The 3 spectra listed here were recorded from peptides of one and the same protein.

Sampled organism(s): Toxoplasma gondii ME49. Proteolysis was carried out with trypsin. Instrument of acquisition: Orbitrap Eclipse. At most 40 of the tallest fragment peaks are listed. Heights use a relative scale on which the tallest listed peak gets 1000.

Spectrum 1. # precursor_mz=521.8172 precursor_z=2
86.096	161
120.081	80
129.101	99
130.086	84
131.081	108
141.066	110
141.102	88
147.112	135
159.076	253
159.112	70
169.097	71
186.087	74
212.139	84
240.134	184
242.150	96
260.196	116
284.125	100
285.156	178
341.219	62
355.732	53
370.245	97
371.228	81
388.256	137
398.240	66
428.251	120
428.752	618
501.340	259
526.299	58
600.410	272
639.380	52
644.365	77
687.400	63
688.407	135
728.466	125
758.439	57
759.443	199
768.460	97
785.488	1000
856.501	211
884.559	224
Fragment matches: 785.488: y7, 600.410: y5, 501.340: y4, 159.076: b2, 884.559: y8, 240.134: b3-H2O, 285.156: int(VGQ), 86.096: imm L/I, 388.256: y3, 147.112: y1, 728.466: y6, 260.196: y2, 141.066: b2-H2O, 131.081: a2, 129.101: y1-H2O, 370.245: y3-H2O, 768.460: y7-NH3, 242.150: int(IQ), 130.086: y1-NH3, 371.228: y3-NH3, 186.087: int(GQ), 398.240: int(GQVI), 341.219: int(QVI)
Peptide candidates:
#1 GTVGQVIQLK	0.99

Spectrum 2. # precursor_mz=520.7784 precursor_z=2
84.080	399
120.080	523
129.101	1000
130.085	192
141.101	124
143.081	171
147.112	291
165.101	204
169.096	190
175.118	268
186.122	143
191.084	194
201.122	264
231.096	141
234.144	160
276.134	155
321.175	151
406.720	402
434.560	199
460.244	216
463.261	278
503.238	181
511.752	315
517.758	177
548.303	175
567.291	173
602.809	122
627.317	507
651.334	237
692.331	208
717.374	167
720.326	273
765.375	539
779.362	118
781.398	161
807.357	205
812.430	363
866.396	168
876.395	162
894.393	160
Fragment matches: 627.317: y5, 406.720: y7++, 84.080: imm K-NH3, 812.430: y7, 463.261: y8++, 175.118: y1, 201.122: a2
Peptide candidates:
#1 DLGKDVTHR	0.99

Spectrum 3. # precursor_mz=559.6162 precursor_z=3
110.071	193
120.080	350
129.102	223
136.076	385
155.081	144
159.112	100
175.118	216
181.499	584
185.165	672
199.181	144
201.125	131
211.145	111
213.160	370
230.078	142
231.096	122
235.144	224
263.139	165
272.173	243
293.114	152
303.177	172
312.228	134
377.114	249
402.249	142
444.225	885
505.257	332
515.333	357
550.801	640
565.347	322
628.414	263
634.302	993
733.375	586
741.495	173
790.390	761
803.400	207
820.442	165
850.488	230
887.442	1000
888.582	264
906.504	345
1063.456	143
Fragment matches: 887.442: b8, 634.302: y5, 444.225: y8++, 790.390: b7, 185.165: a2, 733.375: y6, 136.076: imm Y, 213.160: b2, 505.257: y4, 235.144: int(VY-CO), 175.118: y1, 263.139: int(VY), 293.114: int(YE), 155.081: int(PG), 312.228: b3
Peptide candidates:
#1 VIVYEGEPGVEC[Carbamidomethyl]VAR	0.99

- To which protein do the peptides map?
  ATP-binding cassette sub-family E member 1, putative (TGME49_216790, A0A125YMA1).

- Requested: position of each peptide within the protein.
  DLGKDVTHR (89-97), GTVGQVIQLK (193-202), VIVYEGEPGVECVAR (545-559).

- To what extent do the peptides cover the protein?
  The coverage comes to 34 of 613 residues, or 6%.